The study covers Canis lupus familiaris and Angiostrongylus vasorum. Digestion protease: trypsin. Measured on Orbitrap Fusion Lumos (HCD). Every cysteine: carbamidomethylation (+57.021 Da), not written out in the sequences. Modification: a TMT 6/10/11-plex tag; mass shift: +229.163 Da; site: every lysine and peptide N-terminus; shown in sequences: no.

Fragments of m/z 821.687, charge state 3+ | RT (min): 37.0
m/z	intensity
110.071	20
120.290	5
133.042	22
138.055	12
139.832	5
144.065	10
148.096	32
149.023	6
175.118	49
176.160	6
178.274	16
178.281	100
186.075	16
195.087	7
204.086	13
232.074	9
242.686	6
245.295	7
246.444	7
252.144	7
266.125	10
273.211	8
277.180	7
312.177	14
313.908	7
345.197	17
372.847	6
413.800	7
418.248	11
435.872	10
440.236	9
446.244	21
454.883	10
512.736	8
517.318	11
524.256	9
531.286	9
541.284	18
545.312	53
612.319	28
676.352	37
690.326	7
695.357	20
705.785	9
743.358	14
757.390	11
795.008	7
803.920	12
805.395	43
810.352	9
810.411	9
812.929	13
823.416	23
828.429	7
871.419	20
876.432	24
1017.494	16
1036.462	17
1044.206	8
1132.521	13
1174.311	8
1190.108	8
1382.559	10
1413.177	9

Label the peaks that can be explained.
175.12: y1, 312.18: y2, 440.24: y3, 541.28: y4, 612.32: y5, 743.36: y6, 871.42: y7, 512.74: y8++, 345.20: b1, 446.24: b2, 545.31: b3, 676.35: b4, 805.40: b5, 876.43: b6, 1036.46: b7, 1382.56: b10, 524.26: y4-NH3, 705.79: y12-NH3++, 418.25: a2, 517.32: a3, 232.07: int AC, 266.13: int QH, 110.07: immonium H, 133.04: immonium C(cam)

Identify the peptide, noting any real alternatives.
DTVMEACCADGH(+15.99)QMATQHR 95%

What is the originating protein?
Fibulin-1 (FBLN1, A0A8P0P8W2, Canis lupus), residues 86 to 104.

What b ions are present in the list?
b1, b2, b3, b4, b5, b6, b7 and b10.